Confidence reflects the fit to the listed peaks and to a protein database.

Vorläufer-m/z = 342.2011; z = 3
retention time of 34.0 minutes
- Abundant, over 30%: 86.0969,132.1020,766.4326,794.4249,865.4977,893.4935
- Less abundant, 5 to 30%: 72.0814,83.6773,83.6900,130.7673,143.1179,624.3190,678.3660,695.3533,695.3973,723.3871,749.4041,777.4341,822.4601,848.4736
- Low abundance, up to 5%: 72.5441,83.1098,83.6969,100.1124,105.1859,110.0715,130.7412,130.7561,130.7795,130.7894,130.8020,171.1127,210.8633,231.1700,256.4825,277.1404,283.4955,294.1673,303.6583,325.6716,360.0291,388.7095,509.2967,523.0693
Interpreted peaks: 132.10 (y_1 +I), 231.17 (y_2 +V), 294.17 (b_2 +HR), 509.30 (b_4 +SK), 624.32 (b_5 +D), 723.39 (b_6 +V), 794.42 (b_7 +A), 893.49 (b_8 +V), 277.14 (b_2-NH3), 303.66 (b_5-H2O++), 388.71 (b_7-H2O++), 695.40 (a_6), 766.43 (a_7), 865.50 (a_8), 143.12 (internal-VA-CO), 171.11 (internal-VA), 72.08 (imm. V), 86.10 (imm. L/I), 110.07 (imm. H)
Candidate sequences:
- HRSKDVAVI | 0.99
PTMs: none
Calculated mass: 1023.5825 Da
Share of listed intensity explained: 79%
Bond coverage: 6 of 8
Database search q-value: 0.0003
Neutral mass: 1023.581 Da
Stretches of unproven order: H1-R2, S3-K4

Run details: Sample origin: Homo sapiens. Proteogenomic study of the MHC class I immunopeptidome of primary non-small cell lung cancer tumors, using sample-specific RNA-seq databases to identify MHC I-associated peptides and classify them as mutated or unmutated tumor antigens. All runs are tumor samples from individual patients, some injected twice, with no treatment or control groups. The sample: material: lung tumor tissue; clinical group: non-small cell lung carcinoma; extract: MHC class I immunoprecipitation (W6/32), eluted peptides. No enzymatic digestion preceded the measurement of these peptides. Acquired on orbitrap.